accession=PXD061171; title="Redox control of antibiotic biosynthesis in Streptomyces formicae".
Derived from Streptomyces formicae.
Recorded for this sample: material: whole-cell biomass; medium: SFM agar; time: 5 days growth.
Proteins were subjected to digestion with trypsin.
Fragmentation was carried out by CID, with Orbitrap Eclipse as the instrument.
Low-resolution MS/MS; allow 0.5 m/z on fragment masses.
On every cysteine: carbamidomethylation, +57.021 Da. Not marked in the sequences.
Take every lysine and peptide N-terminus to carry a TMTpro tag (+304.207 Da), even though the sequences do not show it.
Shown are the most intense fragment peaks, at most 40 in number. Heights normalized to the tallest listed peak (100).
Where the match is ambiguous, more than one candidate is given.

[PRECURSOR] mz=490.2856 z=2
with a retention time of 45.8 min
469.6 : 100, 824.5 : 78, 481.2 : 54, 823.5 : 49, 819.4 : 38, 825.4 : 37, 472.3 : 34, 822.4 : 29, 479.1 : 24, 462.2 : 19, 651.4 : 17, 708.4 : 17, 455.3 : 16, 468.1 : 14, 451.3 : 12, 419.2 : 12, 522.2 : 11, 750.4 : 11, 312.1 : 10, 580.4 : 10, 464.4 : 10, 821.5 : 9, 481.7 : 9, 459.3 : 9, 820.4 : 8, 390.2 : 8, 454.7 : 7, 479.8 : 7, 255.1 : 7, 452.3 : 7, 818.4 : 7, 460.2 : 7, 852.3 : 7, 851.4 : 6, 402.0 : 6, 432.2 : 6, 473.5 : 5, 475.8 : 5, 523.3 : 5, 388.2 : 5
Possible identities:
#1 GAFAGPR, 0.90
PTMs: only the fixed ones; Elemental formula: C38[13C]7H71N11[15N]2O11; Monoisotopic mass: 978.5572 Da; Precursor mass error: -0.5 ppm; Intensity explained: 16%; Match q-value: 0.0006; Protein match: Succinate dehydrogenase iron-sulfur protein (KY5_5205c, A0A291QFI7)
Peak annotations:
ion	m/z
y2-17	255.1
y3-17	312.1
precursor-18(2+)	481.2
b3	580.4
b4	651.4
b5	708.4